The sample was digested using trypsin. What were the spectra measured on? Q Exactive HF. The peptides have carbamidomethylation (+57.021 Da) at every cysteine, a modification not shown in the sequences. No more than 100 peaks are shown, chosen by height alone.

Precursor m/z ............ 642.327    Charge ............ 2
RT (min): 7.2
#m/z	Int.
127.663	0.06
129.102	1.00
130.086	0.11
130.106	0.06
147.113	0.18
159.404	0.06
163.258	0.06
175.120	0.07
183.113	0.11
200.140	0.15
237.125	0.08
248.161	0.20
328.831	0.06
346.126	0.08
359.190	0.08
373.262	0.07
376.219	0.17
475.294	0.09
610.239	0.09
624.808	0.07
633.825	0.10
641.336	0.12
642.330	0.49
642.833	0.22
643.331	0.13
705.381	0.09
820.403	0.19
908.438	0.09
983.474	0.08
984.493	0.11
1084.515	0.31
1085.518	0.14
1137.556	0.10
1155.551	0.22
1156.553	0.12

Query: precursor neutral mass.
It is 1282.639 Da, since (m/z − 1.00728) × 2 gives that value.

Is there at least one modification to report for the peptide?
Negative.

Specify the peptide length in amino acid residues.
11 residues long.

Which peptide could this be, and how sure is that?
KATYDTEVQTK
How sure: secure, 99%
Lower-ranked matches: -

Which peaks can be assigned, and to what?
129.102 [y1-H2O], 130.086 [y1-NH3], 130.106 [y1-H2O isotope], 147.113 [y1], 183.113 [b2-NH3], 200.140 [b2], 248.161 [y2], 346.126 [int. DTE], 359.190 [y3-NH3], 376.219 [y3], 475.294 [y4], 633.825 [precursor-NH3++], 642.330 [precursor++], 642.833 [precursor++ isotope], 643.331 [precursor++ 2nd isotope], 705.381 [y6], 820.403 [y7], 908.438 [b8], 983.474 [y8], 1084.515 [y9], 1085.518 [y9 isotope], 1137.556 [b10], 1155.551 [y10], 1156.553 [y10 isotope]

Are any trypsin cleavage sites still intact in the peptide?
After K1; 1 in total.